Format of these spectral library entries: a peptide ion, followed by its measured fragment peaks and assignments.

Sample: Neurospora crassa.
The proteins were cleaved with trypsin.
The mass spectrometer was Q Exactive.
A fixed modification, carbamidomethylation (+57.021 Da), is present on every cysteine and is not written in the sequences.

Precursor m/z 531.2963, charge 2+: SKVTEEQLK
101.071	3	imm. Q
102.055	3	imm. E
110.072	13	?
115.087	3	?
120.045	4	?
127.087	3	?
129.103	100	y(1)-H2O
130.087	10	y(1)-NH3
136.062	2	?
136.076	4	?
141.102	3	?
147.045	4	?
147.113	12	y(1)
155.082	13	?
163.087	2	?
169.098	5	?
171.113	4	?
174.056	7	?
175.119	11	?
183.150	3	?
186.124	16	?
198.124	6	b(2)-H2O
199.108	2	b(2)-NH3
201.123	3	?
209.105	2	?
214.119	6	?
216.135	17	b(2)
231.098	4	?
240.098	4	?
240.135	3	?
244.096	3	?
254.150	5	?
256.166	4	?
258.109	4	?
260.197	4	y(2)
284.174	2	?
285.155	3	?
297.193	5	b(3)-H2O
315.204	8	b(3)
343.210	2	?
345.225	2	?
360.142	3	internal-TEE
369.143	3	?
370.246	3	y(3)-H2O
371.230	3	y(3)-NH3
387.148	2	?
388.257	4	y(3)
416.260	4	?
459.209	3	internal-VTEE
476.255	6	?
485.345	3	?
488.200	6	internal-TEEQ
489.278	2	?
499.291	2	y(4)-H2O
517.301	6	y(4)
523.298	5	?
576.308	6	?
646.338	4	y(5)
705.349	3	?
707.392	5	?
747.390	20	y(6)
776.390	8	?
846.458	19	y(7)
847.434	17	?
ID confidence: confident, 99%

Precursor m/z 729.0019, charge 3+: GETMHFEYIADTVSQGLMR
102.056	8	imm. E
104.053	6	imm. M
110.072	22	imm. H
120.081	24	imm. F
129.103	8	?
130.066	13	?
136.076	39	imm. Y
157.134	7	internal-IA-CO
158.093	9	y(1)-NH3
159.077	5	a(2)
159.092	9	?
173.129	23	internal-TV-CO
175.119	35	y(1)
183.150	8	?
184.074	11	?
185.129	8	internal-IA
187.072	9	b(2)
193.109	7	?
199.072	8	internal-DT-H2O
201.124	16	internal-TV
211.144	5	?
216.098	7	internal-SQ
217.083	10	internal-DT
249.160	6	?
269.106	6	internal-MH
270.107	15	b(3)-H2O
273.119	7	internal-SQG
285.135	7	internal-HF
288.119	10	b(3)
289.133	9	y(2)-NH3
306.160	8	y(2)
314.208	7	?
338.182	8	?
459.238	6	y(4)-NH3
476.265	30	y(4)
528.225	7	a(5)
538.301	6	?
556.215	10	b(5)
587.297	7	y(5)-NH3
604.323	22	y(5)
674.332	8	y(6)-NH3
689.374	17	?
691.357	100	y(6)
701.365	13	?
702.356	10	?
703.287	8	b(6)
790.429	20	y(7)
791.419	8	?
802.462	15	?
830.412	12	?
832.325	18	b(7)
891.469	18	y(8)
915.549	9	?
943.492	9	?
944.496	16	?
967.400	8	a(8)
988.484	6	y(9)-H2O
995.398	34	b(8)
1006.499	15	y(9)
1077.538	12	y(10)
1078.523	7	?
1108.493	11	?
1109.482	9	?
1115.646	6	?
ID confidence: probable, 90%